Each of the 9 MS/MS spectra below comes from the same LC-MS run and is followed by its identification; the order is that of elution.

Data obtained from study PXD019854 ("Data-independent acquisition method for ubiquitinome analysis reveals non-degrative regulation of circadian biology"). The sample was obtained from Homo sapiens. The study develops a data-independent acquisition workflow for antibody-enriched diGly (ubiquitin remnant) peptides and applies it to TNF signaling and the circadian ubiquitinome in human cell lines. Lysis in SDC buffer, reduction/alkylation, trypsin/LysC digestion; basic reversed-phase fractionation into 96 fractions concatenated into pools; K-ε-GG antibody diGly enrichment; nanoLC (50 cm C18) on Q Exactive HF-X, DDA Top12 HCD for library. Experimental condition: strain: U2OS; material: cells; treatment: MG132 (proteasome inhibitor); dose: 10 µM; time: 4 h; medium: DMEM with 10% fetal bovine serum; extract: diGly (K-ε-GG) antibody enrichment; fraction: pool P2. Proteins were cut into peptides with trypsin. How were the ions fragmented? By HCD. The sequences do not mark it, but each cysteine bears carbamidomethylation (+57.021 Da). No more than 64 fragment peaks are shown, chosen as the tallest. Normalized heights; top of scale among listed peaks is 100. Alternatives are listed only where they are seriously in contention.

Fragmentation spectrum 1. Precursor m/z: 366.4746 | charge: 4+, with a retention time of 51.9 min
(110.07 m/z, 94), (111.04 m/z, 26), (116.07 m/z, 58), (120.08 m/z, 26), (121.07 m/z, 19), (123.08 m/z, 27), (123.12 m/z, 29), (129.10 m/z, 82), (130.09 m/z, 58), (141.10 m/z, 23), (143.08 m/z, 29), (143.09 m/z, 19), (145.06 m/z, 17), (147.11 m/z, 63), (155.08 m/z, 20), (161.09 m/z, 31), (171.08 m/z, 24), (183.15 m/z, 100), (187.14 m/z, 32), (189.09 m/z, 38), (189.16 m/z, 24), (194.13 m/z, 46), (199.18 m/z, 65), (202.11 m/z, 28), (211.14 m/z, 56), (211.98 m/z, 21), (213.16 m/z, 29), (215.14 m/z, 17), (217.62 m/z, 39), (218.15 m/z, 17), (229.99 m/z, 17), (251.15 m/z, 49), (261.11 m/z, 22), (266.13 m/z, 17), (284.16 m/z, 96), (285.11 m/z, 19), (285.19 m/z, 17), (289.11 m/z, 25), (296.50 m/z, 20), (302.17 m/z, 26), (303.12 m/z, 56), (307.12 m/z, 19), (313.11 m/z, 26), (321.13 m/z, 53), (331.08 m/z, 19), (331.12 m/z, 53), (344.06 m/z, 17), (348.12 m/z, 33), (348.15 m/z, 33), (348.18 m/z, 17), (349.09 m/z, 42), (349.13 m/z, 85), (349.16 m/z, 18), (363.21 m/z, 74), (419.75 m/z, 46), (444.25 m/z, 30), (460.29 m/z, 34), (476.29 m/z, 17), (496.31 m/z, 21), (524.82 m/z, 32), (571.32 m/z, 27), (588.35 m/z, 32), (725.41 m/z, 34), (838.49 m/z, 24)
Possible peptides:
1. STLIPILHQK(gg)AK - 0.99
Cleavages seen: 10 of 11
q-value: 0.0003
Assignments:
110.07	imm(H)
129.10	y1-18
130.09	y1-17
147.11	y1
161.09	a2
171.08	b2-18
189.09	b2
218.15	y2
284.16	b3-18
302.17	b3
363.21	y5^2
419.75	y6^2
460.29	y3
476.29	y7^2
524.82	y8^2
571.32	y4-17
588.35	y4
725.41	y5
838.49	y6

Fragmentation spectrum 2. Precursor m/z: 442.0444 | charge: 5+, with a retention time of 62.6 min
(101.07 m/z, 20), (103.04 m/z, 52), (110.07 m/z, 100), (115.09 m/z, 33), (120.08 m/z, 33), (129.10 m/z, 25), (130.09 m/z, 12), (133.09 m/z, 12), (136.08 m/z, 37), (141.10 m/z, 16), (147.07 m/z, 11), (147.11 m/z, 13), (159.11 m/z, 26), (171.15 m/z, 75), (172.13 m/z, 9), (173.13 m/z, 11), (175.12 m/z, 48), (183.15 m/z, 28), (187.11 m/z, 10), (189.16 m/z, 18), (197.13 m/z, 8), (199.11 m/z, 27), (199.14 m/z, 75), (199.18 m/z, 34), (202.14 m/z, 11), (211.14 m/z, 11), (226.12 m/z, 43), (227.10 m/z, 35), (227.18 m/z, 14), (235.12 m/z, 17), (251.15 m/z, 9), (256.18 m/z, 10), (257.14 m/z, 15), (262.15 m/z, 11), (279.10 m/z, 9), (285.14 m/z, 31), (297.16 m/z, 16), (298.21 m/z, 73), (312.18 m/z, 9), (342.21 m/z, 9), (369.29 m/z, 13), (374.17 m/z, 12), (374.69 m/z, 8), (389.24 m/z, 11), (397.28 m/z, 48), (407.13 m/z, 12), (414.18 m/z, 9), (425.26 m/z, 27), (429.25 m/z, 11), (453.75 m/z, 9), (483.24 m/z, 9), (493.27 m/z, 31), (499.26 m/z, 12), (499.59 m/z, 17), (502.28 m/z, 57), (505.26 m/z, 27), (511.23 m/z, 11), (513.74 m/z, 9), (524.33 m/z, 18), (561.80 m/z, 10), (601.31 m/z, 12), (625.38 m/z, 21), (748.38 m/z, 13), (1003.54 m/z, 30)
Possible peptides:
1. VVVVPQAPEFHPGSHTVLHR - 0.99
Cleavages seen: 11 of 19
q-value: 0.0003
Assignments:
101.07	imm(Q)
110.07	imm(H)
120.08	imm(F)
171.15	a2
175.12	y1
197.13	internal-VP
199.11	internal-PE-28
199.14	b2
226.12	internal-PQ
227.10	internal-PE
235.12	internal-HP
251.15	internal-LH
257.14	internal-FH-28
285.14	internal-FH
297.16	internal-PQA
298.21	b3
312.18	y2
369.29	a4
374.17	internal-PEF
397.28	b4
414.18	internal-EFH
425.26	y3
453.75	y8^2
493.27	y9-18^2
502.28	y9^2
505.26	y13^3
511.23	internal-PEFH
524.33	y4
561.80	y10-18^2
625.38	y5
748.38	y13-18^2
1003.54	y9

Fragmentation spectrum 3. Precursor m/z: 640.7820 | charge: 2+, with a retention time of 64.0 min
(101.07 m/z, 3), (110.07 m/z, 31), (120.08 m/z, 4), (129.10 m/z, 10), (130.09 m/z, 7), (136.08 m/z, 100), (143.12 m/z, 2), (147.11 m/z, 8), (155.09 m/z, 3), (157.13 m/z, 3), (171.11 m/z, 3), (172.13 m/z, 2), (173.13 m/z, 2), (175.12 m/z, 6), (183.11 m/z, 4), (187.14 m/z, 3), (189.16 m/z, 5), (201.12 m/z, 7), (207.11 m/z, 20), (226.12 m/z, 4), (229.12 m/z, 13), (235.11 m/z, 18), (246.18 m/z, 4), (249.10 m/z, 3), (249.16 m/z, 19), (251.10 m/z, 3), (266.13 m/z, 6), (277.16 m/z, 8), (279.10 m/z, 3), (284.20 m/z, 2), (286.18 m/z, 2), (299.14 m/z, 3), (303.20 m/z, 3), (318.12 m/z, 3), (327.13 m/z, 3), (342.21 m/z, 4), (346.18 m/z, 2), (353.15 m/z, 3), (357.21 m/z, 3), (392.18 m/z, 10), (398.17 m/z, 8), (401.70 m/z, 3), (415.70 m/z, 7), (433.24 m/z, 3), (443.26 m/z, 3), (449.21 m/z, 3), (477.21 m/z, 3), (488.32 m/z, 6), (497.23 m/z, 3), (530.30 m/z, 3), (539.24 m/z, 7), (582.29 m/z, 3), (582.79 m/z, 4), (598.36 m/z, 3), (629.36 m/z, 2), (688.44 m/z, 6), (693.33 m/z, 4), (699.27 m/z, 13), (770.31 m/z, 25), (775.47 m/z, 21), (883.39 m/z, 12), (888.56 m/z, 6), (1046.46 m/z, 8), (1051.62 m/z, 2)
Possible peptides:
1. AYYLACGFCR - 0.99
Cleavages seen: 6 of 9
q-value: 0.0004
Assignments:
120.08	imm(F)
136.08	imm(Y)
175.12	y1
207.11	a2
235.11	b2
249.16	internal-YL-28
277.16	internal-YL
299.14	internal-YY-28
318.12	y2-17
327.13	internal-YY
398.17	b3
539.24	y4
699.27	y5
770.31	y6
883.39	y7
1046.46	y8

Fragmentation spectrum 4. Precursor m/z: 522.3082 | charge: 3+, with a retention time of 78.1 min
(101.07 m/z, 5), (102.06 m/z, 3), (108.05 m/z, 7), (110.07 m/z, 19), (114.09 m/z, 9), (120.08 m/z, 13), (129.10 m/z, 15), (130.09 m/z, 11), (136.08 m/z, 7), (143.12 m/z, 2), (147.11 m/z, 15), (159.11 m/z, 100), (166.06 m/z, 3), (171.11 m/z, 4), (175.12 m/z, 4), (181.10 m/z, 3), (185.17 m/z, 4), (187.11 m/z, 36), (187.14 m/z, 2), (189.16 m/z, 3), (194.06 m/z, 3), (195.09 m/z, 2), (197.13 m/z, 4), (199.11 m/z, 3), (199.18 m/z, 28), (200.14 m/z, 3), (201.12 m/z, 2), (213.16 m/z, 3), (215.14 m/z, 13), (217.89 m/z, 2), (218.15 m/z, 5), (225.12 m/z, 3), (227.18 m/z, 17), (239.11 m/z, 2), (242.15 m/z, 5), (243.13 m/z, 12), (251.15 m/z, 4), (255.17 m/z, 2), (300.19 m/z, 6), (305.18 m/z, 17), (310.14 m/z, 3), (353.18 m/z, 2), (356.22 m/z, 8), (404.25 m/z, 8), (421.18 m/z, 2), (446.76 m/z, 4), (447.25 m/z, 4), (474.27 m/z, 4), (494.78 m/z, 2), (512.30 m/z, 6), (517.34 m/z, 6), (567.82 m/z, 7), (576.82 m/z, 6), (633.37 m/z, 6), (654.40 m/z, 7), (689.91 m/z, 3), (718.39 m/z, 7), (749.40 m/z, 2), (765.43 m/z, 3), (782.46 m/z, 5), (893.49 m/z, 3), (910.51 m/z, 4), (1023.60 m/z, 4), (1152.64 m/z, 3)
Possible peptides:
1. SVLLELQQHLVSAK - 0.99
Cleavages seen: 12 of 13
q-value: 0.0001
Assignments:
101.07	imm(Q)
102.06	imm(E)
110.07	imm(H)
129.10	y1-18
130.09	y1-17
147.11	y1
159.11	a2
185.17	internal-VL-28
187.11	b2
199.18	internal-LL-28
200.14	y2-18
201.12	y2-17
213.16	internal-VL
215.14	internal-LE-28
218.15	y2
225.12	internal-LE-18
227.18	internal-LL
242.15	internal-LQ
243.13	internal-LE
251.15	internal-HL
300.19	b3
305.18	y3
356.22	internal-LLE
404.25	y4
446.76	y8-18^2
447.25	y8-17^2
512.30	y9^2
517.34	y5
567.82	y10-18^2
576.82	y10^2
633.37	y11^2
654.40	y6
689.91	y12^2
765.43	y7-17
782.46	y7
910.51	y8
1023.60	y9
1152.64	y10

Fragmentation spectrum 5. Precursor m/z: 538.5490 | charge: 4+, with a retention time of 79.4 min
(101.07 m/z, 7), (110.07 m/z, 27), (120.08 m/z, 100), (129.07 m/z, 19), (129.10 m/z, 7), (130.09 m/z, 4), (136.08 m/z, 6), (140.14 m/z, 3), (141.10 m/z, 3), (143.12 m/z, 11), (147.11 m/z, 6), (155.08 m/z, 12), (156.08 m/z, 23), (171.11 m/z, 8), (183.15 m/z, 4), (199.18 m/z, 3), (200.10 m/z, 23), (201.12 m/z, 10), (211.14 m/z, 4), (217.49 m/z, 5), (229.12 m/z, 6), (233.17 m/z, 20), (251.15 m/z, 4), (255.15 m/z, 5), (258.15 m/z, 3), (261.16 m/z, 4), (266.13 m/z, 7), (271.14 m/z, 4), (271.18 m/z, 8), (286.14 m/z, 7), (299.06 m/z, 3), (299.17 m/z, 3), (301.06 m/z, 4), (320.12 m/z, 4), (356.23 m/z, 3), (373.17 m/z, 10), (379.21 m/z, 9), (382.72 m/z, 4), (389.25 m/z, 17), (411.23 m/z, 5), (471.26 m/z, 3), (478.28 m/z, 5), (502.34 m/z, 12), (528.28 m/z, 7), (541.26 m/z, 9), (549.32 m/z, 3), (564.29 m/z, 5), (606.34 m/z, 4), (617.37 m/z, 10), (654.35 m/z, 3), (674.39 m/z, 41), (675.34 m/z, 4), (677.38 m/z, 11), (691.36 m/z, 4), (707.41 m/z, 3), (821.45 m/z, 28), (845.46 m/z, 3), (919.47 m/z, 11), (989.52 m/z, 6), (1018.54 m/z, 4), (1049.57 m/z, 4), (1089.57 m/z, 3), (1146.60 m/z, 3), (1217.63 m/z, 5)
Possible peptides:
1. AGAVGAHLPASGLDIFGDLK(gg)K - 0.90
Cleavages seen: 15 of 20
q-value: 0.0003
Assignments:
101.07	a2
110.07	imm(H)
120.08	imm(F)
129.07	b2
129.10	y1-18
130.09	y1-17
143.12	internal-AV-28
147.11	y1
171.11	internal-AV
183.15	internal-LP-28
200.10	b3
201.12	internal-LD-28
211.14	internal-LP
229.12	internal-LD
233.17	internal-IF-28
251.15	internal-HL
258.15	internal-SGL
261.16	internal-IF
266.13	internal-GAH
271.18	a4
286.14	internal-GLD
299.17	b4
320.12	internal-FGD
356.23	internal-LK(gg)
373.17	internal-SGLD
379.21	internal-GAHL
389.25	y2
411.23	y6^2
471.26	internal-DLK(gg)
502.34	y3
528.28	internal-GDLK(gg)
541.26	internal-PASGLD
564.29	b7
617.37	y4
674.39	y5
677.38	b8
821.45	y6
845.46	b10
989.52	b12
1049.57	y8
1217.63	b14

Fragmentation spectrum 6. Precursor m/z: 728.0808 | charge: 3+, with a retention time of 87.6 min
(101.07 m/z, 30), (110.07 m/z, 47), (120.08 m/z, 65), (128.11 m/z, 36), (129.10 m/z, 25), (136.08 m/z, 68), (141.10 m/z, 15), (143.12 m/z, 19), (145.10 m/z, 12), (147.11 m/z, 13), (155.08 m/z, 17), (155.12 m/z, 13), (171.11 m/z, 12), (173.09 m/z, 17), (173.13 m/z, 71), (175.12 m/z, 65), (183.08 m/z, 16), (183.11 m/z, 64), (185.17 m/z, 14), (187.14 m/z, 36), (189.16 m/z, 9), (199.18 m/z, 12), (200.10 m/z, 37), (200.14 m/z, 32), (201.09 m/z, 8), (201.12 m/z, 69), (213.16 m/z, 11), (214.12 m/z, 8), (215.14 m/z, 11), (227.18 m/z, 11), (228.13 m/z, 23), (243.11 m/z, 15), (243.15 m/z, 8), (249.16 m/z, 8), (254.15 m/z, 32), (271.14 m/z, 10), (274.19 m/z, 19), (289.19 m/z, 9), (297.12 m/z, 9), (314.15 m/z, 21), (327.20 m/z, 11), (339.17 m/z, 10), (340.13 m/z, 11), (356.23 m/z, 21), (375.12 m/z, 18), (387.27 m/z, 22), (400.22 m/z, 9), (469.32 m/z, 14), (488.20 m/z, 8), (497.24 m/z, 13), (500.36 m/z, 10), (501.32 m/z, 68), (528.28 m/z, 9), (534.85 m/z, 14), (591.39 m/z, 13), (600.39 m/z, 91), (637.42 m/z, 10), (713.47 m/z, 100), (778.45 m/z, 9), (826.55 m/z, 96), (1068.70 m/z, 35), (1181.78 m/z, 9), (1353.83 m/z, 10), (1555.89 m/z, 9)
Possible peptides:
1. VTAQNLSDGDIK(gg)LLVNIVR - 0.99
Cleavages seen: 13 of 18
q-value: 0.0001
Assignments:
101.07	imm(Q)
145.10	internal-TA-28
155.08	internal-TA-18
173.09	internal-TA
173.13	a2
175.12	y1
183.11	b2-18
185.17	internal-LV-28
199.18	internal-LL-28
200.10	internal-AQ
200.14	internal-NL-28
201.12	b2
213.16	internal-LV
214.12	internal-VN
227.18	internal-LL
228.13	internal-NL
243.11	internal-QN
254.15	b3-18
274.19	y2
314.15	internal-AQN
327.20	internal-LVN
356.23	internal-IK(gg)
375.12	internal-SDGD
387.27	y3
400.22	b4
469.32	internal-IK(gg)L
497.24	b5-17
501.32	y4
528.28	internal-GDIK(gg)
534.85	y8^2
591.39	y9^2
600.39	y5
713.47	y6
778.45	y13^2
826.55	y7
1068.70	y8
1181.78	y9
1353.83	y11
1555.89	y13

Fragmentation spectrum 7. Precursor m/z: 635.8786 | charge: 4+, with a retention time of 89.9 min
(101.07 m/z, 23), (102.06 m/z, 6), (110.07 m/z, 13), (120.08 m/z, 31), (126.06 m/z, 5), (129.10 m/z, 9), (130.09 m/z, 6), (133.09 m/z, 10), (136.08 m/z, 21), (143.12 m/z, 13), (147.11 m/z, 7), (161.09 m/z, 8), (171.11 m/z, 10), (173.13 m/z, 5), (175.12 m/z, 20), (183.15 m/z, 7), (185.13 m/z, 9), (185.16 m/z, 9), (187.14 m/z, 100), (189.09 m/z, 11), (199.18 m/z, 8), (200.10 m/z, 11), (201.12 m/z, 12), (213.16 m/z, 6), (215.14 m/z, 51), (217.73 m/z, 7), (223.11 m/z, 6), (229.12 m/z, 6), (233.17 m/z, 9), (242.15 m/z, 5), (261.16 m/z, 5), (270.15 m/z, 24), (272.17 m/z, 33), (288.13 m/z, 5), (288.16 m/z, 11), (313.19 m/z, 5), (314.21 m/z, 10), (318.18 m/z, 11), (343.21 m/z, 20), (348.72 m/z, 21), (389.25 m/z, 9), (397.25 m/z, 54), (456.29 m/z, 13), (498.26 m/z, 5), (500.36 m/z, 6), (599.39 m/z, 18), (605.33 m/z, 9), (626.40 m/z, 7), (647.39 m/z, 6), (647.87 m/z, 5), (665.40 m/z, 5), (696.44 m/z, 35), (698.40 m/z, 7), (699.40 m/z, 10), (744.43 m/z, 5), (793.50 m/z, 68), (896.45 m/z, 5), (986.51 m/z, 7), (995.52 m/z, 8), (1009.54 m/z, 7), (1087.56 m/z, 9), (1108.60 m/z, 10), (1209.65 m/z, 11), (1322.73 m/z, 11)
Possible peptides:
1. TLVAVERPLDDIIAQLPPPIK(gg)K - 0.90
Cleavages seen: 9 of 21
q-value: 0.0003
Assignments:
101.07	imm(Q)
102.06	imm(E)
129.10	y1-18
130.09	y1-17
143.12	internal-VA-28
147.11	y1
171.11	internal-VA
185.13	internal-IA
185.16	internal-LV-28
187.14	a2
200.10	internal-AQ
201.12	internal-VE-28
213.16	internal-LV
215.14	b2
229.12	internal-VE
242.15	internal-QL
313.19	internal-IAQ
314.21	b3
348.72	y5^2
389.25	y2
397.25	y6^2
599.39	y4
605.33	b11^2
647.39	internal-PPPIK(gg)
696.44	y5
793.50	y6
1209.65	b11
1322.73	b12
Likely interfering peptide: TSVLFGLVTGTENQLAPR [z=3] - y1 175.12, b2 189.09, y2 272.17, b3 288.16, y3 343.21, y4 456.29, y6 698.40

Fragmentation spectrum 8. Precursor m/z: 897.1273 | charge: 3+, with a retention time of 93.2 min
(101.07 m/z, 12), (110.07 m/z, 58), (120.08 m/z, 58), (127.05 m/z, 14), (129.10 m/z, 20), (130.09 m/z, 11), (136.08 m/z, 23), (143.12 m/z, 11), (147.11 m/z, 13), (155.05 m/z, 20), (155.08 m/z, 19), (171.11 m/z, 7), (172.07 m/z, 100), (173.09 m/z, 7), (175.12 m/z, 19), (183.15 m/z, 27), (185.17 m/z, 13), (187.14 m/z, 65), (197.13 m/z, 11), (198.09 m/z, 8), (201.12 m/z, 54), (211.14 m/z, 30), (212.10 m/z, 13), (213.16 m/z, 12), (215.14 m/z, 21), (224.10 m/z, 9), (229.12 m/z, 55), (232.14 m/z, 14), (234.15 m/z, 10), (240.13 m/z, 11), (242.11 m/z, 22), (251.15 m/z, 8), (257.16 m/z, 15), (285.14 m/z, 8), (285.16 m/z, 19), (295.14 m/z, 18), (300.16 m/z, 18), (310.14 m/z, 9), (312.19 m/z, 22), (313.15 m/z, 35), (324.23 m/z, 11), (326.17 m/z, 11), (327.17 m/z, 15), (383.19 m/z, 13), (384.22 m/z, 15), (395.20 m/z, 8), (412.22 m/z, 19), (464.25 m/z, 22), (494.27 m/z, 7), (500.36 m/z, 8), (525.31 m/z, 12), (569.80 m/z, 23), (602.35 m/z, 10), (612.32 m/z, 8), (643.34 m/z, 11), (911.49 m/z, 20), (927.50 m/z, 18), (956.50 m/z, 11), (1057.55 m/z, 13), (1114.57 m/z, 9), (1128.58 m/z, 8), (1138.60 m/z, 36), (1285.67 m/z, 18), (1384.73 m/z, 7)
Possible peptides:
1. DLATEGTM(ox)FPLLVFPNPQK(gg)EVGR - 0.90
Cleavages seen: 8 of 22
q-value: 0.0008
Assignments:
101.07	imm(Q)
120.08	imm(F)
175.12	y1
201.12	a2
229.12	b2
232.14	y2
300.16	b3
324.23	internal-PLL
383.19	b4-18
464.25	y7^2
569.80	y9^2
643.34	y10^2
927.50	y7
1138.60	y9
1285.67	y10
1384.73	y11

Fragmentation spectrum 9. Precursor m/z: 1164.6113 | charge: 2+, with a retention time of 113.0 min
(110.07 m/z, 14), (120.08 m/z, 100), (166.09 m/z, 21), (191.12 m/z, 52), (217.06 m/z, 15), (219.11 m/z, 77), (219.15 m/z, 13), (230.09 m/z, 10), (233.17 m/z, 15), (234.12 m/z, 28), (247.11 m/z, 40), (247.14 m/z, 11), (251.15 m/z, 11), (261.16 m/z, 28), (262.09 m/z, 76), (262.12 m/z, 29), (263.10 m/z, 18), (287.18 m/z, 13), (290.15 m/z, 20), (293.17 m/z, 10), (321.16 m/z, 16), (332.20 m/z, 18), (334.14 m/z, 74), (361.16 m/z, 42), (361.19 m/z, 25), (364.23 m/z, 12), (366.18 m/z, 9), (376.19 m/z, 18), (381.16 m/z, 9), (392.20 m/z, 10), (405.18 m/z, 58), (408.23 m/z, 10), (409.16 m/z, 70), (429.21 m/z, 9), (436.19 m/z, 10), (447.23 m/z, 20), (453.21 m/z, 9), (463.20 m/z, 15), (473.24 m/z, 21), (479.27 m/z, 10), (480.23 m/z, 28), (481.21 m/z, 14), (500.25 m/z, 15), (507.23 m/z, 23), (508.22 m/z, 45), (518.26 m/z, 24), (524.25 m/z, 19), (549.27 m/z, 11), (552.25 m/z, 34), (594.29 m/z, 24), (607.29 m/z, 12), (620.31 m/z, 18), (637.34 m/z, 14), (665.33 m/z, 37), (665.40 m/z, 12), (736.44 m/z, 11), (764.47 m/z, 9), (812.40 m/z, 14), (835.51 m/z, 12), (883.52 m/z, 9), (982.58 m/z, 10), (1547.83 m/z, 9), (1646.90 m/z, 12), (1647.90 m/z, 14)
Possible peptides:
1. AFADFLFASTILHLVVM(ox)NFVG - 0.90
Cleavages seen: 8 of 20
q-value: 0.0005
Assignments:
110.07	imm(H)
120.08	imm(F)
191.12	a2
219.11	b2
290.15	b3
332.20	internal-LFA
334.14	internal-FAD
361.16	internal-VM(ox)N
361.19	internal-NFV
364.23	internal-ILH
376.19	internal-DFL
405.18	b4
408.23	internal-FLF
409.16	internal-M(ox)NF
447.23	internal-ADFL
479.27	internal-FLFA
508.22	internal-VM(ox)NF
524.25	a5
552.25	b5
637.34	a6
665.33	b6
812.40	b7
1547.83	b14
1646.90	b15
1647.90	b15+i